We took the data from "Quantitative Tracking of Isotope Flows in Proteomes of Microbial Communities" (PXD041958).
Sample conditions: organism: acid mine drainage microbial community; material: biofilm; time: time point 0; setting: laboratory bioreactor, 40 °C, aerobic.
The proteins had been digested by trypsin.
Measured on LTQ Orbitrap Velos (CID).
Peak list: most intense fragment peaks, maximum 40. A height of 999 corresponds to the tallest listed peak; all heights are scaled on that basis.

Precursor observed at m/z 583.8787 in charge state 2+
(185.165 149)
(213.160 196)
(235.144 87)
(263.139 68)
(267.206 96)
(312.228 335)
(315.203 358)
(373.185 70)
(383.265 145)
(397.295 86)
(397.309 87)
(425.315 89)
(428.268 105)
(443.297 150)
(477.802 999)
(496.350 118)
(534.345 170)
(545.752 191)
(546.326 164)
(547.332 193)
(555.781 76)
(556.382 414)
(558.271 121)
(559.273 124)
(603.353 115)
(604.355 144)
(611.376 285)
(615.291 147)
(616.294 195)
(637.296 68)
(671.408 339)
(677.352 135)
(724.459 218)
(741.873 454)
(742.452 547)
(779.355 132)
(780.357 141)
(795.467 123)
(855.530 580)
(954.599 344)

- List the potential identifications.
  VLVLAN[Deamidated]LKPAK 0.99

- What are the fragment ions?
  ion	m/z
a2	185.165
b2	213.160
b3	312.228
y3	315.203
b4	425.315
y8++	428.268
y4	443.297
y9++	477.802
b5	496.350
y10++	534.345
y5	556.382
b6	611.376
y6	671.408
b7	724.459
y7	742.452
y8	855.530
y9	954.599

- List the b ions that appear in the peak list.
  b2, b3, b4, b5, b6 and b7.

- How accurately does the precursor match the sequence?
  The computed m/z is 583.8790; the error is therefore -0.5 ppm.